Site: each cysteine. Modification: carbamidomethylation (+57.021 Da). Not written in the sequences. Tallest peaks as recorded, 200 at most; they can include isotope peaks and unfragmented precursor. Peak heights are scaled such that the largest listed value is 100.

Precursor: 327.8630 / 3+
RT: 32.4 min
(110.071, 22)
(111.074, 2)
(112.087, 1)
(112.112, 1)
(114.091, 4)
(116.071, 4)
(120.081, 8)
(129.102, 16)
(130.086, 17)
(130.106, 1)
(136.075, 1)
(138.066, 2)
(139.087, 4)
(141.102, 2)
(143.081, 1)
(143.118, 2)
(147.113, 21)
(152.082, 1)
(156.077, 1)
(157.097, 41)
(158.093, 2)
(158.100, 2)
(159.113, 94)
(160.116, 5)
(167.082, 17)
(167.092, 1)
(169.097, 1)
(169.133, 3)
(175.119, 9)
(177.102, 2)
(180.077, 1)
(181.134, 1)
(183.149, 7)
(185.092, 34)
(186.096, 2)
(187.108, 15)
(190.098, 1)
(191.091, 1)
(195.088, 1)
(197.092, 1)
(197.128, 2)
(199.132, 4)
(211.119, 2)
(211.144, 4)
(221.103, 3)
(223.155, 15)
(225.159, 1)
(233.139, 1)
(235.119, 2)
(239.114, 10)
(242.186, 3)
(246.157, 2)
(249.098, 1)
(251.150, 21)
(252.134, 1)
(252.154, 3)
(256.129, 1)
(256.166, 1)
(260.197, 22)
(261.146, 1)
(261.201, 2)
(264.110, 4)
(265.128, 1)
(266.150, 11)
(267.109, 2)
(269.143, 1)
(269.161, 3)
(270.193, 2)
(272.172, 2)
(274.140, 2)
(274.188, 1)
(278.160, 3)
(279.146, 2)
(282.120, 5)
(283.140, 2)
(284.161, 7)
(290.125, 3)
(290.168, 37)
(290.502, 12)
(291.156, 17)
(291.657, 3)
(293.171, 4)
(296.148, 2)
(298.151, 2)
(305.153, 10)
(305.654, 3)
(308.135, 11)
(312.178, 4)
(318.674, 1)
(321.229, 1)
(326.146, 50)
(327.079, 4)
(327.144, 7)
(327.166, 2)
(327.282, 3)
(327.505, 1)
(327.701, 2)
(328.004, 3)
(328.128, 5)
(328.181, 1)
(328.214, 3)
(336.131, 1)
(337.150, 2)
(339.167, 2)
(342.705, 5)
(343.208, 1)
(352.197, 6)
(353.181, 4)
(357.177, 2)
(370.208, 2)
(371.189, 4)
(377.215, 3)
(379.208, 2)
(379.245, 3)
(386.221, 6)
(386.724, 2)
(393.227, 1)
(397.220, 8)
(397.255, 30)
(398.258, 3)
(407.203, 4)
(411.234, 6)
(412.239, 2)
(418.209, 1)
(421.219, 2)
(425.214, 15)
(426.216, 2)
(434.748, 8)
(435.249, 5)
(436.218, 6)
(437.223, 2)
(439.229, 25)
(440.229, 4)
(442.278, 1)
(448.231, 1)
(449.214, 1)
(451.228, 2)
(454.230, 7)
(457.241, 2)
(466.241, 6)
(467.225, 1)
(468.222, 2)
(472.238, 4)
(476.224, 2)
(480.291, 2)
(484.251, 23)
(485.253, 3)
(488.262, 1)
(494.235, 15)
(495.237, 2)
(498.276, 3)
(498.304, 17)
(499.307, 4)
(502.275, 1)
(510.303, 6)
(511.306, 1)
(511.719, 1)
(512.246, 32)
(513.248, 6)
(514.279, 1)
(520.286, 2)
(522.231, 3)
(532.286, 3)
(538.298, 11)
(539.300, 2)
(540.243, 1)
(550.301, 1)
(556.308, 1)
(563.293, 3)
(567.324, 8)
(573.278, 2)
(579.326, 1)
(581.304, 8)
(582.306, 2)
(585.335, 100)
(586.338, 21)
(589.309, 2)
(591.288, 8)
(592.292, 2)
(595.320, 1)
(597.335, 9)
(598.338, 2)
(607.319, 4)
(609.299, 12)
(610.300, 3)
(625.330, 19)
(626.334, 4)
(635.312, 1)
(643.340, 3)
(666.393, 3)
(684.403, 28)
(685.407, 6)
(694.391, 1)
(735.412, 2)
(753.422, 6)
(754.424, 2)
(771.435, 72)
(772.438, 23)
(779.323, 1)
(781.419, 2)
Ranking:
* IPSVSTHIK	confident, 99%
Modified residues: none
Mass error: +1.7 ppm
Intensity explained: 40%
Identified fragments:
771.435	y7+
326.146	int STH
290.168	y8+++
397.255	y3+
684.403	y6+
439.229	int STHI
772.438	y7+ iso1
260.197	y2+
110.071	imm(H)
147.113	y1+
498.304	y4+
130.086	y1-NH3+
129.102	y1-H2O+
425.214	int VSTH
290.502	y8+++ iso1
609.299	int PSVSTH
308.135	int STH-H2O
266.150	int PSV-H2O
434.748	y8++
183.149	a2+
284.161	int PSV
352.197	int THI
685.407	y6+ iso1
753.422	y7-H2O+
386.221	y7++
342.705	y6++
435.249	y8++ iso1
211.144	b2+
199.132	y3++
371.189	int PSVS
293.171	y5++
472.238	int PSVST
440.229	int STHI iso1
499.307	y4+ iso1
242.186	y2-H2O+
398.258	y3+ iso1
379.245	y3-H2O+
377.215	y7-H2O++
610.300	int PSVSTH iso1
666.393	y6-H2O+
274.140	int SVS
426.216	int VSTH iso1
111.074	imm(H) iso1
386.724	y7++ iso1
261.201	y2+ iso1
480.291	y4-H2O+
754.424	y7-H2O+ iso1
256.129	int SVS-H2O
343.208	y6++ iso1
130.106	y1-H2O+ iso1

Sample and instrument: The sample is from Homo sapiens. Experimental condition: clinical group: histologically normal; time: adult; material: spinal cord; extract: SDS-PAGE gel protein fractionation; method: gel fractionation, LTQ Orbitrap Elite; fraction: 12. The sample was digested using trypsin. Fragmentation by HCD.